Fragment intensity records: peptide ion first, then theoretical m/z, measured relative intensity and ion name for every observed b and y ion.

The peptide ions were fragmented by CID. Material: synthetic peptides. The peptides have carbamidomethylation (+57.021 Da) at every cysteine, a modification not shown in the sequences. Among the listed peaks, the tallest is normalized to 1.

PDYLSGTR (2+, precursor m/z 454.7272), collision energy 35
175.119 (0.060) = y1
213.087 (0.460) = b2
276.167 (0.030) = y2
333.188 (0.240) = y3
348.687 (0.050) = y6²⁺
376.150 (0.470) = b3
406.201 (0.040) = y7²⁺
420.220 (0.950) = y4
489.234 (0.160) = b4
533.304 (0.530) = y5
576.266 (0.090) = b5
633.288 (0.020) = b6
696.367 (1.000) = y6
734.336 (0.040) = b7
811.394 (0.360) = y7

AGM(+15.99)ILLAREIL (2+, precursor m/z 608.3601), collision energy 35
245.186 (0.023) = y2
276.101 (0.023) = b3
374.229 (0.023) = y3
389.185 (0.023) = b4
421.749 (0.023) = b8²⁺
486.271 (0.437) = b9²⁺
502.269 (0.241) = b5
530.330 (0.126) = y4
542.813 (1.000) = b10²⁺
544.331 (0.046) = y9²⁺
572.842 (0.023) = y10²⁺
601.367 (0.080) = y5
615.353 (0.046) = b6
686.391 (0.092) = b7
714.451 (0.149) = y6
827.535 (0.080) = y7
842.492 (0.080) = b8
940.619 (0.023) = y8
971.534 (0.402) = b9
1084.618 (0.046) = b10

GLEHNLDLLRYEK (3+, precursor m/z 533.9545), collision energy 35
171.113 (0.050) = b2
300.155 (0.020) = b3
354.706 (0.020) = y5²⁺
390.188 (0.020) = b7²⁺
411.248 (0.990) = y6²⁺
437.214 (0.080) = b4
439.219 (0.050) = y3
446.730 (0.020) = b8²⁺
468.761 (0.040) = y7²⁺
503.272 (0.040) = b9²⁺
525.303 (0.120) = y8²⁺
551.257 (0.040) = b5
581.322 (0.100) = b10²⁺
582.325 (0.240) = y9²⁺
595.320 (0.070) = y4
650.854 (0.580) = y10²⁺
662.854 (0.060) = b11²⁺
664.341 (0.040) = b6
708.404 (0.100) = y5
715.375 (1.000) = y11²⁺
727.375 (0.700) = b12²⁺
779.368 (0.370) = b7
821.488 (0.070) = y6
892.452 (0.040) = b8
936.515 (0.050) = y7
1005.536 (0.020) = b9
1049.599 (0.020) = y8
1163.642 (0.020) = y9

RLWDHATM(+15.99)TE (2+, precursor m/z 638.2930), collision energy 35
249.108 (0.318) = y2
270.192 (0.045) = b2
354.682 (0.091) = b5²⁺
390.201 (0.114) = b6²⁺
396.144 (0.182) = y3
440.725 (0.318) = b7²⁺
456.272 (0.227) = b3
497.191 (0.250) = y4
514.243 (1.000) = b8²⁺
564.766 (0.818) = b9²⁺
568.228 (0.159) = y5
571.299 (0.932) = b4
705.287 (0.432) = y6
708.358 (0.705) = b5
779.395 (0.977) = b6
820.314 (0.159) = y7
880.442 (0.500) = b7
1006.393 (0.068) = y8
1027.478 (0.159) = b8

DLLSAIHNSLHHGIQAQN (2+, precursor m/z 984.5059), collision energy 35
342.202 (0.010) = b3
460.215 (0.030) = y4
500.271 (0.040) = b5
573.299 (0.020) = y5
613.356 (0.060) = b6
630.321 (0.030) = y6
669.849 (0.070) = b12²⁺
678.332 (0.060) = y12²⁺
698.360 (0.060) = b13²⁺
734.874 (0.040) = y13²⁺
750.414 (0.230) = b7
754.902 (0.120) = b14²⁺
767.379 (0.210) = y7
770.392 (0.050) = y14²⁺
813.908 (0.080) = y15²⁺
818.931 (0.470) = b15²⁺
854.450 (0.310) = b16²⁺
864.457 (0.090) = b8
870.450 (0.100) = y16²⁺
904.438 (0.220) = y8
918.479 (1.000) = b17²⁺
926.992 (0.180) = y17²⁺
951.489 (0.090) = b9
1017.522 (0.040) = y9
1064.573 (0.100) = b10
1104.554 (0.090) = y10
1201.632 (0.330) = b11
1218.597 (0.180) = y11
1338.691 (0.320) = b12
1355.656 (0.260) = y12
1395.713 (0.040) = b13
1468.740 (0.040) = y13
1508.797 (0.190) = b14
1539.777 (0.010) = y14
1636.855 (0.020) = b15
1707.893 (0.010) = b16